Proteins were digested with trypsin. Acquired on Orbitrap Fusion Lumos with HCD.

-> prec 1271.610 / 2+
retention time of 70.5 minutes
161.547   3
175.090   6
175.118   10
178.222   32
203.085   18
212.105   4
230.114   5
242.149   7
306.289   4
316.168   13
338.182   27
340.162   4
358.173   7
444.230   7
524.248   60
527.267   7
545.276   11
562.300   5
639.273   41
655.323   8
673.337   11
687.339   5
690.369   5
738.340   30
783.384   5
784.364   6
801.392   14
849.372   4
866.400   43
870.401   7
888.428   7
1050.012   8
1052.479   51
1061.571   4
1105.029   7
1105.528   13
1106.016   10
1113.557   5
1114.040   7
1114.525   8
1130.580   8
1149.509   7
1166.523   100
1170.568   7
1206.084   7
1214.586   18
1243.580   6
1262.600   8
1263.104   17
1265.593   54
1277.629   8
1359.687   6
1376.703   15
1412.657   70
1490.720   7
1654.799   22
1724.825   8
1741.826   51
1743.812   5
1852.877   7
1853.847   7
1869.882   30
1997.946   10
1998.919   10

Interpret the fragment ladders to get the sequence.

From precursor m/z 1271.610 and charge 2+, the neutral mass comes to 2541.205 Da.

The y series goes from the C-terminus, and its starting value is water plus a proton (19.018):
y1 175.118: +156.100 = R
y2 338.182: +163.064 = Y
y? 524.248: +186.066 = a gap that fits W, or A + D, or E + G (order open)
y? 639.273: +115.025 = D
y? 738.340: +99.067 = V
y? 866.400: +128.060 = Q
y? 1052.479: +186.079 = W
y? 1166.523: +114.044 = N
y? 1265.593: +99.070 = V
y? 1412.657: +147.064 = F
y? 1654.799: +242.142 = a gap that fits E + L/I, or K + N (order open)
y? 1741.826: +87.027 = S
y? 1869.882: +128.056 = Q
y? 1997.946: +128.064 = Q
Between the last y ion and the whole peptide (MH+): 544.27 = a gap that this step does not resolve

b series (read from the N-terminus; start 1.007, a proton):
b2 203.085: +202.078 = a gap that fits A + M, or D + S, or T + T (order open)
b3 316.168: +113.083 = L/I
b4 444.230: +128.062 = Q
b5 545.276: +101.046 = T
b6 673.337: +128.061 = Q
b7 801.392: +128.055 = Q
b8 888.428: +87.036 = S
b? 1277.629: +389.201 = a gap that this step does not resolve
b? 1376.703: +99.074 = V

Together the steps give [gap 202.078]LQTQQS[gap 242.142]FVNWQVD[gap 186.066]YR, with each open stretch written as its mass. L stands for leucine or isoleucine, which have the same mass.

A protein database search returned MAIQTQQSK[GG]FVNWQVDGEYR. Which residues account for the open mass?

- MA: calculated 202.078, observed 202.078
- K[GG]: calculated 242.138, observed 242.142
- GE: calculated 186.064, observed 186.066
Calculated mass 2541.207 Da; observed 2541.205 Da.

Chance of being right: 0.99
Fragment annotation:
175.090 → a2
175.118 → y1
203.085 → b2
230.114 → int QT
242.149 → int IQ
316.168 → b3
338.182 → y2
340.162 → int QTQ-H2O
358.173 → int QTQ
444.230 → b4
524.248 → y4
527.267 → b5-H2O
545.276 → b5
639.273 → y5
655.323 → b6-H2O
673.337 → b6
738.340 → y6
783.384 → b7-H2O
784.364 → b7-NH3
801.392 → b7
849.372 → y7-NH3
866.400 → y7
888.428 → b8
1050.012 → y16^2+
1052.479 → y8
1105.029 → y17-H2O^2+
1105.528 → y17-NH3^2+
1114.040 → y17^2+
1149.509 → y9-NH3
1166.523 → y9
1170.568 → y18^2+
1206.084 → y19^2+
1262.600 → prec-H2O^2+
1263.104 → prec-NH3^2+
1265.593 → y10
1277.629 → b10
1359.687 → b11-NH3
1376.703 → b11
1412.657 → y11
1654.799 → y12
1724.825 → y13-NH3
1741.826 → y13
1852.877 → y14-NH3
1869.882 → y14
1997.946 → y15